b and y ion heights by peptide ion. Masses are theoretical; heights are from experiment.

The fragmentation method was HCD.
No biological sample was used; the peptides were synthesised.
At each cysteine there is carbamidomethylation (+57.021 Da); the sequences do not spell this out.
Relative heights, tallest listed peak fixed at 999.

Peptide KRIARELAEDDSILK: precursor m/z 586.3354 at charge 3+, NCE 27
- 147.113: 354 <y1>
- 260.197: 289 <y2>
- 313.216: 37 <b5++>
- 377.738: 35 <b6++>
- 460.313: 161 <y4>
- 534.320: 27 <b9++>
- 575.340: 102 <y5>
- 591.833: 337 <b10++>
- 649.347: 507 <b11++>
- 692.863: 391 <b12++>
- 736.901: 59 <y13++>
- 749.405: 999 <b13++>
- 805.947: 846 <b14++>
- 814.952: 76 <y14++>

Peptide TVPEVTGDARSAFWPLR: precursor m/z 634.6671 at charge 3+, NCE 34
- 175.119: 179 <y1>
- 201.123: 174 <b2>
- 298.176: 18 <b3>
- 385.256: 65 <y3>
- 427.219: 19 <b4>
- 516.791: 14 <y8++>
- 552.309: 835 <y9++>
- 571.335: 47 <y4>
- 609.823: 15 <y10++>
- 638.333: 105 <y11++>
- 688.857: 468 <y12++>
- 718.404: 24 <y5>
- 738.391: 876 <y13++>
- 802.913: 625 <y14++>
- 807.899: 10 <b15++>
- 851.439: 999 <y15++>
- 876.473: 56 <y7>

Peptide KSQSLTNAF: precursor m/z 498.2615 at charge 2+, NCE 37
- 166.086: 999 <y1>
- 216.134: 24 <b2>
- 237.123: 145 <y2>
- 323.182: 36 <b6++>
- 344.193: 59 <b3>
- 380.203: 15 <b7++>
- 415.722: 20 <b8++>
- 431.225: 120 <b4>
- 452.214: 13 <y4>
- 544.309: 170 <b5>
- 645.357: 97 <b6>
- 759.400: 228 <b7>
- 830.437: 94 <b8>

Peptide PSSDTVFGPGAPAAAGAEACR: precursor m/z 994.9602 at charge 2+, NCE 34
- 175.119: 112 <y1>
- 185.092: 146 <b2>
- 272.124: 66 <b3>
- 387.151: 409 <b4>
- 406.187: 128 <y3>
- 488.199: 178 <b5>
- 535.229: 58 <y4>
- 587.267: 87 <b6>
- 599.785: 76 <y13++>
- 663.288: 62 <y6>
- 734.325: 133 <y7>
- 734.336: 133 <b7>
- 805.362: 150 <y8>
- 973.452: 839 <y10>
- 1044.489: 134 <y11>
- 1101.511: 134 <y12>
- 1198.563: 724 <y13>
- 1255.585: 999 <y14>
- 1255.595: 999 <b14>
- 1402.653: 795 <y15>
- 1501.722: 116 <y16>
- 1602.769: 85 <y17>

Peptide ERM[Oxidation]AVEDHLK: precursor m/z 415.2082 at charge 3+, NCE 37
- 143.579: 15 <b2++>
- 147.113: 279 <y1>
- 199.132: 75 <y3++>
- 217.097: 350 <b3++>
- 252.615: 47 <b4++>
- 256.645: 76 <y4++>
- 260.197: 305 <y2>
- 286.151: 474 <b2>
- 321.166: 11 <y5++>
- 397.256: 479 <y3>
- 433.186: 782 <b3>
- 504.223: 999 <b4>
- 512.283: 291 <y4>
- 603.292: 98 <b5>
- 641.325: 513 <y5>
- 732.334: 17 <b6>
- 740.394: 70 <y6>
- 847.361: 63 <b7>

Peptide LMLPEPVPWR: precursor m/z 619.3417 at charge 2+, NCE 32
- 175.119: 25 <y1>
- 245.132: 559 <b2>
- 327.690: 69 <y5++>
- 358.216: 41 <b3>
- 361.198: 3 <y2>
- 440.737: 215 <y7++>
- 458.251: 144 <y3>
- 497.279: 67 <y8++>
- 557.319: 14 <y4>
- 654.372: 727 <y5>
- 783.415: 86 <y6>
- 880.468: 999 <y7>
- 993.552: 129 <y8>
- 1124.592: 21 <y9>

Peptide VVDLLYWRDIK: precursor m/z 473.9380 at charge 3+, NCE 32
- 147.113: 394 <y1>
- 199.144: 235 <b2>
- 260.197: 765 <y2>
- 314.171: 103 <b3>
- 359.206: 12 <y5++>
- 375.224: 34 <y3>
- 427.255: 12 <b4>
- 440.737: 111 <y6++>
- 497.279: 204 <y7++>
- 531.325: 122 <y4>
- 553.821: 204 <y8++>
- 580.809: 19 <b9++>
- 611.335: 378 <y9++>
- 637.351: 4 <b10++>
- 660.869: 191 <y10++>
- 717.404: 509 <y5>
- 880.468: 999 <y6>
- 993.552: 446 <y7>
- 1106.636: 55 <y8>
- 1221.663: 40 <y9>

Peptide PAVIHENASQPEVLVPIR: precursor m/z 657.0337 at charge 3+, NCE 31
- 169.097: 135 <b2>
- 175.119: 75 <y1>
- 268.166: 82 <b3>
- 288.203: 15 <y2>
- 324.179: 19 <b6++>
- 381.201: 171 <b7++>
- 381.250: 32 <b4>
- 385.256: 399 <y3>
- 416.719: 243 <b8++>
- 460.235: 172 <b9++>
- 461.790: 586 <y8++>
- 484.324: 326 <y4>
- 518.309: 72 <b5>
- 524.265: 188 <b10++>
- 572.791: 35 <b11++>
- 597.408: 541 <y5>
- 637.312: 110 <b12++>
- 647.351: 101 <b6>
- 686.846: 42 <b13++>
- 696.477: 470 <y6>
- 743.388: 28 <b14++>
- 794.926: 16 <y14++>
- 825.519: 167 <y7>
- 832.431: 153 <b8>
- 851.468: 20 <y15++>
- 919.463: 150 <b9>
- 922.572: 999 <y8>
- 1047.522: 321 <b10>
- 1273.617: 20 <b12>

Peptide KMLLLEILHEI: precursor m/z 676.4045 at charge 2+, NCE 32
- 132.102: 37 <y1>
- 260.143: 244 <b2>
- 261.145: 79 <y2>
- 373.227: 337 <b3>
- 398.203: 999 <y3>
- 486.311: 291 <b4>
- 511.287: 306 <y4>
- 546.336: 570 <b9++>
- 546.837: 232 <y9++>
- 599.395: 179 <b5>
- 610.857: 607 <b10++>
- 624.372: 199 <y5>
- 728.438: 176 <b6>
- 753.414: 279 <y6>
- 841.522: 254 <b7>
- 866.498: 405 <y7>
- 954.606: 415 <b8>
- 979.582: 305 <y8>
- 1091.665: 91 <b9>
- 1092.666: 453 <y9>
- 1223.707: 192 <y10>

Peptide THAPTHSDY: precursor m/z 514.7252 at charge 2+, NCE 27
- 182.081: 595 <y1>
- 239.114: 867 <b2>
- 310.151: 483 <b3>
- 424.188: 459 <b8++>
- 464.201: 339 <y8++>
- 521.199: 247 <y4>
- 719.299: 344 <y6>
- 790.337: 999 <y7>

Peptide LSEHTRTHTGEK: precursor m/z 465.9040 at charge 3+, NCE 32
- 147.113: 142 <y1>
- 201.123: 68 <b2>
- 333.177: 81 <y3>
- 434.225: 111 <y4>
- 465.244: 109 <y8++>
- 467.225: 14 <b4>
- 533.773: 295 <y9++>
- 560.778: 13 <b10++>
- 571.283: 24 <y5>
- 598.294: 292 <y10++>
- 625.300: 72 <b11++>
- 641.810: 999 <y11++>
- 929.480: 46 <y8>